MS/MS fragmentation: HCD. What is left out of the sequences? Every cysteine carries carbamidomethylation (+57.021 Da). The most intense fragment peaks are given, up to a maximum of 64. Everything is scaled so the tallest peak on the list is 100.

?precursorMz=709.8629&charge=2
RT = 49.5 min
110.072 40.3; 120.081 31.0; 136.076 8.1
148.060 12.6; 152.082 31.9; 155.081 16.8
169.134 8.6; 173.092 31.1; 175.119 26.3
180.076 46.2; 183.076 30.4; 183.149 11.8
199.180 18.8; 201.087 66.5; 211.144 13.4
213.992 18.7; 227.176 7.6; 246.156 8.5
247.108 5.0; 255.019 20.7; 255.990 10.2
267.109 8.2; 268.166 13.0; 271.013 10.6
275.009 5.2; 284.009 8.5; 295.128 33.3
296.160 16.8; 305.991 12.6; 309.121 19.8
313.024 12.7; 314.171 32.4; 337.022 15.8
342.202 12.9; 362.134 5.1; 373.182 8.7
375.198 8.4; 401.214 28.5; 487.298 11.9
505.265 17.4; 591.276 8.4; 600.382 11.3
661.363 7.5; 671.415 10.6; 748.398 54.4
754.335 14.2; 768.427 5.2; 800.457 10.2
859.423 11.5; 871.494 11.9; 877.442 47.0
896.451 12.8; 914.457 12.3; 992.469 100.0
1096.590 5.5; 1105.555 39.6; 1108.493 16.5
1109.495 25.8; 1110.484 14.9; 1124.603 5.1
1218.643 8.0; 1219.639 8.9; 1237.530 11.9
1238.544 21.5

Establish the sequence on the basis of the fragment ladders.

The neutral mass of the precursor (m/z 709.8629, 2+) is 1417.711 Da.

y ladder, starting at 19.018 for water plus a proton, read from the C-terminus:
y1 148.060: +129.042 = E
y2 295.128: +147.068 = F
y4 505.265: +210.137 = perhaps L/I + P (order unknown)
y5 661.363: +156.098 = R
y6 748.398: +87.035 = S
y7 877.442: +129.044 = E
y8 992.469: +115.027 = D
y9 1105.555: +113.086 = L/I
y10 1218.643: +113.088 = L/I
Final y -> MH+: 200.08 = perhaps A + E (order unknown)

b series, N-terminal residue first, counted from a proton (1.007):
b2 201.087: +200.080 = perhaps A + E (order unknown)
b3 314.171: +113.084 = L/I
b(n) 914.457: +600.286 = an unassigned stretch
b(n) 1124.603: +210.146 = perhaps L/I + P (order unknown)
Whole peptide (MH+, less water) minus the last b ion: 276.10 = perhaps E + F (order unknown)

So far the sequence reads <gap 200.080>LLDESR<gap 210.146>FE, with masses in place of the unread parts. I and L are not distinguished.

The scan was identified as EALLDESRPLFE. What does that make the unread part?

The gap of 200.080 is EA, calculated 200.080.
The gap of 210.146 is PL, calculated 210.137.
The whole peptide comes to 1417.709 Da, against 1417.711 measured.

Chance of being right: 0.99
Fragment ions:
148.060,y1
295.128,y2
505.265,y4
661.363,y5
748.398,y6
877.442,y7
992.469,y8
1105.555,y9
1218.643,y10
201.087,b2
314.171,b3
914.457,b8
1124.603,b10
859.423,y7-H2O
183.076,b2-H2O
296.160,b3-H2O
896.451,b8-H2O
173.092,a2
183.149,int PL-CO
199.180,int LL-CO
211.144,int PL
227.176,int LL
342.202,int LLD
373.182,int ESR
120.081,imm(F)
1219.639,y10 isotope